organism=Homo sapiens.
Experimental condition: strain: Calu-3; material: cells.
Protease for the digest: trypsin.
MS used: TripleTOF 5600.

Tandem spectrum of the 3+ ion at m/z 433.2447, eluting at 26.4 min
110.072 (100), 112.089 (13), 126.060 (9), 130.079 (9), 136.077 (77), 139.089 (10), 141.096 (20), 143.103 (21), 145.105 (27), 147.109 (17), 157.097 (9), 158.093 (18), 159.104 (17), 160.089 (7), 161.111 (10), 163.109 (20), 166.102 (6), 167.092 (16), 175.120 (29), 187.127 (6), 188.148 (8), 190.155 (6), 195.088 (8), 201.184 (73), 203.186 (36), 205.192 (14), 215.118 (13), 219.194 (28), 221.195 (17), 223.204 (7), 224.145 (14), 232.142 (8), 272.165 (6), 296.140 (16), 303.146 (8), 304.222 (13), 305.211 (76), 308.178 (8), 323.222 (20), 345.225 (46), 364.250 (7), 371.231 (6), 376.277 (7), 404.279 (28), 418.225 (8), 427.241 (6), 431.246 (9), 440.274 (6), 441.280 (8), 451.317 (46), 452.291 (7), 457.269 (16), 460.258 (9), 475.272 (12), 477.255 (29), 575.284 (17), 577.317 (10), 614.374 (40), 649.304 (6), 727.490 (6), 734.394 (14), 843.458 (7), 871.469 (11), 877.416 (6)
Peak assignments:
| m/z | ion |
|---|---|
| 112.09 | immonium R-NH3 |
| 136.08 | immonium Y |
| 158.09 | y1-NH3 |
| 175.12 | y1 |
| 215.12 | y2-NH3 |
| 232.14 | y2 |
| 345.23 | y3 |
| 404.28 | b1 |
| 427.24 | precursor-H2O³⁺ |
| 460.26 | y4 |
| 477.26 | b5²⁺ |
| 575.28 | y5 |
| 877.42 | y7-NH3 |
Suggested sequence: (itraq8)-VYRDDIGR (confidence 99%)
PTMs: an iTRAQ 8-plex tag on the N-terminus
Theoretical neutral mass: 1296.7093 Da
Precursor mass error: +2.3 ppm
Matched intensity: 25%
Taxon: Homo sapiens
Measured neutral mass: 1296.712 Da
Stretches of unproven order: Y2-R3